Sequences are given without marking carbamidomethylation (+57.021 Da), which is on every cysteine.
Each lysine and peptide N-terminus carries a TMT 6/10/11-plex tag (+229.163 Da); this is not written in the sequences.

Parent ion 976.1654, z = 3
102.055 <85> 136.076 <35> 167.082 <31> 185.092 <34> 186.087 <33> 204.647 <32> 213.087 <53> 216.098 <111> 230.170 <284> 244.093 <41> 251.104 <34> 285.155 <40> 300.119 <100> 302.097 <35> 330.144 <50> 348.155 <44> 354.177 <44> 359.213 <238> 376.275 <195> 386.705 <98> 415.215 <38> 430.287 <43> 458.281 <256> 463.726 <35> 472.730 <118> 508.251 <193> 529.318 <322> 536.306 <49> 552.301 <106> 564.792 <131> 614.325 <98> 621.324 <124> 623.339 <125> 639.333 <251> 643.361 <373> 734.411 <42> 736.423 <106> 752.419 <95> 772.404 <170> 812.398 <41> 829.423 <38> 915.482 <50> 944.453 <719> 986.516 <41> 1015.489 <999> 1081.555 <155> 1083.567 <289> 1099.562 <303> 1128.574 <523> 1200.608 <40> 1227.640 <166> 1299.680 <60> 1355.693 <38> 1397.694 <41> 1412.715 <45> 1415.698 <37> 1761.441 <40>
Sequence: EVANEGDALVAGGVSQTP(+15.99)SYLSCK - 0.60
Observed mass: 2925.474 Da
Fragment assignments:
102.055 → imm(E)
136.076 → imm(Y)
186.087 → internal-AN
216.098 → internal-SQ
230.170 → cleaved tag
244.093 → internal-NE
251.104 → internal-SY
285.155 → internal-VAN
302.097 → internal-EGD
359.213 → b_1
376.275 → y_1
430.287 → a_2
458.281 → b_2
529.318 → b_3
536.306 → y_2
623.339 → y_3
643.361 → b_4
736.423 → y_4
772.404 → b_5
812.398 → b_6-NH3
829.423 → b_6
944.453 → b_7
986.516 → y_6
1015.489 → b_8
1081.555 → y_7-H2O
1099.562 → y_7
1128.574 → b_9
1200.608 → y_8
1227.640 → b_10
1355.693 → b_12
1397.694 → y_10-H2O
1412.715 → b_13
1415.698 → y_10

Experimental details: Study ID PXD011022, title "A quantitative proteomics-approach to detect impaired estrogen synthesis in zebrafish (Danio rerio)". organism=Danio rerio. The sample: material: testis; time: 21 days exposure. Digestion enzyme: trypsin. The data come from Q Exactive.